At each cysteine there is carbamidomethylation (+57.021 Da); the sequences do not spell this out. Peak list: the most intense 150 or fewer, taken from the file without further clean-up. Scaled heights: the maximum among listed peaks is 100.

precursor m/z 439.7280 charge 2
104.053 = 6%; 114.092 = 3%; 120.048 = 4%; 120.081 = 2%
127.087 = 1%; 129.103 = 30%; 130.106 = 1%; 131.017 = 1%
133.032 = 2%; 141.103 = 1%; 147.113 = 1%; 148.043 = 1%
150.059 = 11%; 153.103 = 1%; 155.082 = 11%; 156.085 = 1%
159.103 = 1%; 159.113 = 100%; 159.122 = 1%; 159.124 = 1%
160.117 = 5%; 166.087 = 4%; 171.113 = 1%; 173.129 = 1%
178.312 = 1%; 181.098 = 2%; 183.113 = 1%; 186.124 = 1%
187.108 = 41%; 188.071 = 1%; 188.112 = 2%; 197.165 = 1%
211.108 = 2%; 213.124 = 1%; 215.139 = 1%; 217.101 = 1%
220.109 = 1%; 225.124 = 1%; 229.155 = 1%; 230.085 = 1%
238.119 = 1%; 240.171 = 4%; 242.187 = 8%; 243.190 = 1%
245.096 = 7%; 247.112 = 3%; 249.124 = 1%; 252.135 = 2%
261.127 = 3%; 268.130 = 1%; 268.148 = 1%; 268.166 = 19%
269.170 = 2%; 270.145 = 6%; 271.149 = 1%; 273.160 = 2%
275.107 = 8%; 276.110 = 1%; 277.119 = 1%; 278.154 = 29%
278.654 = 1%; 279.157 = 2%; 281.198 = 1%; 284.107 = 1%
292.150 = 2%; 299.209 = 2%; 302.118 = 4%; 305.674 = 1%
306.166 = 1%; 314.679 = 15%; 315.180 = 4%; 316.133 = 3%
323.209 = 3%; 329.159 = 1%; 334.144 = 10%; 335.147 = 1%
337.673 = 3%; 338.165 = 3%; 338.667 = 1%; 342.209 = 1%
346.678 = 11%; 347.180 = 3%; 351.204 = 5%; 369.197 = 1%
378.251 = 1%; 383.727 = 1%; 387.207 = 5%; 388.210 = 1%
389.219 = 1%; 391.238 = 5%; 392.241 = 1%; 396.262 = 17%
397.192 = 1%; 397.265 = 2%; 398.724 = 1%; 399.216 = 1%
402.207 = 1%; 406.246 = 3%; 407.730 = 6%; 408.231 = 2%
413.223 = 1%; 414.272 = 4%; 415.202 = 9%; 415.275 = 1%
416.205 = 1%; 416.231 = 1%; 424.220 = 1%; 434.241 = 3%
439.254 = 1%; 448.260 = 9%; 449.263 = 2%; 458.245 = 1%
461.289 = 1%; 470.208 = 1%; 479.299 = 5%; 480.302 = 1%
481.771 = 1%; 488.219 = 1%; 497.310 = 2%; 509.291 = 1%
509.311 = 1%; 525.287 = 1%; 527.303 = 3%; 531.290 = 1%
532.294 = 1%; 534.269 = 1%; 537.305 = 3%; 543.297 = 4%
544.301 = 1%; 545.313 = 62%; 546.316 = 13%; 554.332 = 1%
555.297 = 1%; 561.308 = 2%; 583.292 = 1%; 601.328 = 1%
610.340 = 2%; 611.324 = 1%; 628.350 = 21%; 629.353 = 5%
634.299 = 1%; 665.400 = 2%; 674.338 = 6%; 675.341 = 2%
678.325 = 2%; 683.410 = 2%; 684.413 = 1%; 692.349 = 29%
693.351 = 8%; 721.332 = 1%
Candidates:
1. SVM[Oxidation]PGLKM (prob. 99%)
Calculated mass: 877.4401 Da; Mass error: +1.5 ppm; Share of listed intensity explained: 74%; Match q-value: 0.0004; Measured neutral mass: 877.441 Da; Peptide ends: one end was not made by the enzyme
Explained peaks: y1 = 150.059 | y2 = 278.154 | y3 = 391.238 | y4 = 448.260 | y5 = 545.313 | y5 2+ = 273.160 | y6 = 692.349 | y6 2+ = 346.678 | b2 = 187.108 | b3 = 334.144 | b5 = 488.219 | y2-NH3 = 261.127 | y6-CH4SO = 628.350 | y6-CH4SO 2+ = 314.679 | y6-NH3 2+ = 338.165 | b3-CH4SO = 270.145 | b3-H2O = 316.133 | b5-CH4SO = 424.220 | b5-H2O = 470.208 | b6-CH4SO = 537.305 | b6-H2O = 583.292 | b7-CH4SO = 665.400 | a2 = 159.113 | p-CH4SO 2+ = 407.730 | internal PG-CO = 127.087 | internal PG = 155.082 | internal GL = 171.113 | internal M[Oxidation]P-CO = 217.101 | internal LK = 242.187 | internal M[Oxidation]P = 245.096 | internal VM[Oxidation] = 247.112 | internal PGL = 268.166 | internal GLK = 299.209 | internal M[Oxidation]PG = 302.118 | internal PGLK = 396.262 | internal M[Oxidation]PGL = 415.202 | imm(M) = 104.053 | internal PG M+1 = 156.085 | a2 M+1 = 160.117 | b2 M+1 = 188.112 | internal LK M+1 = 243.190 | internal PGL M+1 = 269.170 | b3-CH4SO M+1 = 271.149 | y2 M+1 = 279.157 | y6-CH4SO 2+ M+1 = 315.180 | b3 M+1 = 335.147 | y6-NH3 2+ M+1 = 338.667 | y6 2+ M+1 = 347.180 | y3 M+1 = 392.241 | internal PGLK M+1 = 397.265 | p-CH4SO 2+ M+1 = 408.231 | internal M[Oxidation]PGL M+1 = 416.205 | y4 M+1 = 449.263 | y5 M+1 = 546.316 | y6-CH4SO M+1 = 629.353 | y6 M+1 = 693.351

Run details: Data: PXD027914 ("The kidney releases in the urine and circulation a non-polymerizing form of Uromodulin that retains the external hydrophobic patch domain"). Sample origin: Homo sapiens. Conditions of this sample: method: Orbitrap Fusion Lumos, chymotrypsin digest, EThcD. Proteolysis was carried out with chymotrypsin. Ions fragmented via HCD.